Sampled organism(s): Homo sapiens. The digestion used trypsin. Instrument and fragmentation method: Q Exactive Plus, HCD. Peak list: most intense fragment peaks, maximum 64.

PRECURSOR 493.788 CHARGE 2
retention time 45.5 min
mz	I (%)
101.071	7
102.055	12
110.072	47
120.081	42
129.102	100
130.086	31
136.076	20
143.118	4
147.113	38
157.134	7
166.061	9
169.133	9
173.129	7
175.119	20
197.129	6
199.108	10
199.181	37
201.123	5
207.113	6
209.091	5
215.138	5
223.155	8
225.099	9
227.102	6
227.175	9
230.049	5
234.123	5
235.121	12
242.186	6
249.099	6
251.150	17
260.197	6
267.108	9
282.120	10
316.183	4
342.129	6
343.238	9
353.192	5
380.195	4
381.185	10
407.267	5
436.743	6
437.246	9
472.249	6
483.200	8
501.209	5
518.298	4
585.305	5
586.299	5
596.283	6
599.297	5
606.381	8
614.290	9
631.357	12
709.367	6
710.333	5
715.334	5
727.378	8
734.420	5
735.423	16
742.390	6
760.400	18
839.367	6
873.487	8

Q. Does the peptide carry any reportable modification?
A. No, none.

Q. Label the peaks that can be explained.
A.
- immonium E, 102.055
- immonium H, 110.072
- immonium F, 120.081
- y1-H2O, 129.102
- y1-NH3, 130.086
- y1, 147.113
- a2, 199.181
- b2, 227.175
- y2-H2O, 242.186
- y2, 260.197
- y5²⁺, 316.183
- internal-LEH, 380.195
- y3, 407.267
- y7²⁺, 437.246
- internal-EHSF, 501.209
- y5, 631.357
- b6-H2O, 709.367
- b6, 727.378
- y6-H2O, 742.390
- y6, 760.400
- y7, 873.487

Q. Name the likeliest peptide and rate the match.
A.
* LLEHSFIK (0.99)

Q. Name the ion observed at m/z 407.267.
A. mz=407.267; ion=y3; description=the last 3 residues (FIK), charge 1+

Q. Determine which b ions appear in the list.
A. b2 and b6.

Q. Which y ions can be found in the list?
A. y1, y2, y3, y5, y6 and y7.